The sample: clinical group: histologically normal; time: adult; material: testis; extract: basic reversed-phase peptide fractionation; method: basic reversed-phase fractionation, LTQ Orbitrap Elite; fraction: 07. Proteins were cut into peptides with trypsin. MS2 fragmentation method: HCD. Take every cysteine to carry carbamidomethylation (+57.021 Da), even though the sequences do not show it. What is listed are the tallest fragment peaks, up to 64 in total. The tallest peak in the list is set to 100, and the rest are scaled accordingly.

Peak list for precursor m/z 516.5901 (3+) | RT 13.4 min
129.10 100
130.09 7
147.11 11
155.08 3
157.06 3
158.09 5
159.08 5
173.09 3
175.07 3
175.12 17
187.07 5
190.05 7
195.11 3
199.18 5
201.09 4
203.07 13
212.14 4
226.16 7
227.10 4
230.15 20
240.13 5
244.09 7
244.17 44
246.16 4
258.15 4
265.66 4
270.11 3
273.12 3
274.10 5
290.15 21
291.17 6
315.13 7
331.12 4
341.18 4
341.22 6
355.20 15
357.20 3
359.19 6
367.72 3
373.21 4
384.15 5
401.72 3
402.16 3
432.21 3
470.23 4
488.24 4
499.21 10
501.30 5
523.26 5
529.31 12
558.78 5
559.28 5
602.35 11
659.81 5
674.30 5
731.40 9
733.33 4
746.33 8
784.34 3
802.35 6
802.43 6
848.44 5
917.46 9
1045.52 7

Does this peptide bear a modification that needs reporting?
Yes, the peptide bears deamidation on N4.

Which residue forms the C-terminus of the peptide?
Lysine, i.e. K.

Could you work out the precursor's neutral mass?
(m/z − 1.00728) × 3 = 1546.748 Da.

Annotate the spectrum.
147.11 is y1, 244.17 is y2, 373.21 is y3, 501.30 is y4, 602.35 is y5, 731.40 is y6, 802.43 is y7, 401.72 is y7++, 917.46 is y8, 1045.52 is y10, 523.26 is y10++, 558.78 is y11++, 659.81 is y13++, 230.15 is b2, 432.21 is b4, 746.33 is b8, 129.10 is y1-H2O, 130.09 is y1-NH3, 226.16 is y2-H2O, 355.20 is y3-H2O, 357.20 is y6-H2O++, 212.14 is b2-H2O, 244.09 is int. N(deam)AG, 274.10 is int. SN(deam)A, 315.13 is int. N(deam)AGA, 331.12 is int. SN(deam)AG, 341.18 is int. ETK-H2O, 359.19 is int. ETK, 488.24 is int. ETKE

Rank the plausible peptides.
TKSN(deam)AGADAETKEPK
Estimated confidence: 99%
Not ruled out: -

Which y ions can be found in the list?
y1, y2, y3, y4, y5, y6, y7, y8, y10, y11 and y13.

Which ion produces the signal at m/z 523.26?
Ion y10++ is the peak at m/z 523.26: the last 10 residues (GADAETKEPK), charge 2+.